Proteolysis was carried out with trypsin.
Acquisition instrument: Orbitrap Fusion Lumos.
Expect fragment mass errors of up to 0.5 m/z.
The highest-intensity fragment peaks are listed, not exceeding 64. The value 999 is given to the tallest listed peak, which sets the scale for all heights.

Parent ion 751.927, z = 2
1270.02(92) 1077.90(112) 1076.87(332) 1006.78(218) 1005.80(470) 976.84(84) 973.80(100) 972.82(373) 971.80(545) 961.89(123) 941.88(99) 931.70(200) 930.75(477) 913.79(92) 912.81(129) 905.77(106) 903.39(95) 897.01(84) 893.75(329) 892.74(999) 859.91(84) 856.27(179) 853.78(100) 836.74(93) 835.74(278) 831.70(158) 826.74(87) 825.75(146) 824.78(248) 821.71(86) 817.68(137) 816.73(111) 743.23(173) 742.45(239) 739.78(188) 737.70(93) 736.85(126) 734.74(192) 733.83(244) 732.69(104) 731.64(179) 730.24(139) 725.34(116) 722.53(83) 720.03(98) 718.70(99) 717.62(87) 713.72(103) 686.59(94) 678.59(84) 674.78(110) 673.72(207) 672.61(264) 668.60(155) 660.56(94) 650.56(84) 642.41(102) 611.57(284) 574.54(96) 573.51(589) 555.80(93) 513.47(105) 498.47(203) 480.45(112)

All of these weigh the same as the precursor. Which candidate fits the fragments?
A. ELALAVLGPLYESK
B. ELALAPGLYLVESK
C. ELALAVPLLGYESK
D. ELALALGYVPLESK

Answer D: ELALALGYVPLESK. Matched b and y ion counts: 5 for A, 4 for B, 4 for C and 12 for D.

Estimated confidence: high, 99%
Marked peaks:
573.51: y5
672.61: y6
835.74: y7
892.74: y8
1005.80: y9
1076.87: y10
498.47: b5
611.57: b6
668.60: b7
831.70: b8
930.75: b9
817.68: y7-H2O
480.45: b5-H2O
650.56: b7-H2O
912.81: b9-H2O
574.54: y5 isotope
836.74: y7 isotope
893.75: y8 isotope
913.79: b9-H2O isotope
931.70: b9 isotope
1006.78: y9 isotope
1077.90: y10 isotope